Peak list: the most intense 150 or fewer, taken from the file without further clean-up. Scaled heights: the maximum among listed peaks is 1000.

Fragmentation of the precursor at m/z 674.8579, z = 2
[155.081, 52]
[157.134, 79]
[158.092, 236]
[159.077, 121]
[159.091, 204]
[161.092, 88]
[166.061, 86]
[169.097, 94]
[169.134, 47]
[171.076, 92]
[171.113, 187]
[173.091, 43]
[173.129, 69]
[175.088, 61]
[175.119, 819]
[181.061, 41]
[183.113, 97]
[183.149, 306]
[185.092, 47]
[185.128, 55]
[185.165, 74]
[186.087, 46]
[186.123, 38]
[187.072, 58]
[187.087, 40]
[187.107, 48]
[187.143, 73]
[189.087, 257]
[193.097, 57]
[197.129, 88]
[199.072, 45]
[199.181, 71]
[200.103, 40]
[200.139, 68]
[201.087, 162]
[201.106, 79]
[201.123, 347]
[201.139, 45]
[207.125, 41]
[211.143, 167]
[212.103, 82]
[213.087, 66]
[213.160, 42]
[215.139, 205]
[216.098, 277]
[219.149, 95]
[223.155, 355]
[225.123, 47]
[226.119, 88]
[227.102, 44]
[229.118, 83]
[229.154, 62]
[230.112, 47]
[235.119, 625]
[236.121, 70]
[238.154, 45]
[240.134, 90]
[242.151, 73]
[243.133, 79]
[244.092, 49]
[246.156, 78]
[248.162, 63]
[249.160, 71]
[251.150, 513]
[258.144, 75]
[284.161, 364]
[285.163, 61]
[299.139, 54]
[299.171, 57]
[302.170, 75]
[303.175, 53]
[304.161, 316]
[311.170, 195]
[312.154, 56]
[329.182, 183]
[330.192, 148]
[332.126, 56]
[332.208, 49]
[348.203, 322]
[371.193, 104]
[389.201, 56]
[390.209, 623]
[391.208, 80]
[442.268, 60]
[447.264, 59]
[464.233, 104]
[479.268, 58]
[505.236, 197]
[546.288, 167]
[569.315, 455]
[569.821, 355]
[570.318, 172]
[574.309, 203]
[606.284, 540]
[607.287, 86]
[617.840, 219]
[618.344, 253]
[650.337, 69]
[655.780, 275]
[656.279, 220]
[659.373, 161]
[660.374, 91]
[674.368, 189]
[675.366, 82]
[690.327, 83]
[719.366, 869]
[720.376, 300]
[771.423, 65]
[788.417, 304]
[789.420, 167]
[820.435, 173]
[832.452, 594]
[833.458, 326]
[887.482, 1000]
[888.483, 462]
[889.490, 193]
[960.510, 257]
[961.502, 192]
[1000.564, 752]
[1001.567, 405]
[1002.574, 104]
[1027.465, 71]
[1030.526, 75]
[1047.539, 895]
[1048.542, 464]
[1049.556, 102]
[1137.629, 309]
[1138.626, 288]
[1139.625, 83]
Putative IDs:
- STISQLLTDSGAR: confident
Mods: none; Explained intensity: 34%; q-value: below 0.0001; Protein: DNA binding protein, putative (SPO1439, Q5LTH5); Location: 37-49; Taxon: Ruegeria pomeroyi
Ion assignments: 158.092 y1-NH3; 161.092 a2; 171.076 b2-H2O; 175.119 y1; 189.087 b2; 216.098 internal SGA; 246.156 y2; 284.161 b3-H2O; 285.163 b3-H2O isotope; 302.170 b3; 311.170 internal ISQ-H2O; 329.182 internal ISQ; 371.193 b4-H2O; 389.201 b4; 390.209 y4; 391.208 y4 isotope; 442.268 internal ISQL; 505.236 y5; 606.284 y6; 607.287 y6 isotope; 719.366 y7; 832.452 y8; 833.458 y8 isotope; 960.510 y9; 1047.539 y10; 1048.542 y10 isotope

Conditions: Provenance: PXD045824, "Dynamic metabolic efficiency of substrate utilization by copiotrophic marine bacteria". The study covers Alteromonas macleodii and Ruegeria pomeroyi DSS-3. Recorded for this sample: strain: DSS-3; material: cells; medium: acetate. Protease used: trypsin. The instrument was Orbitrap Fusion.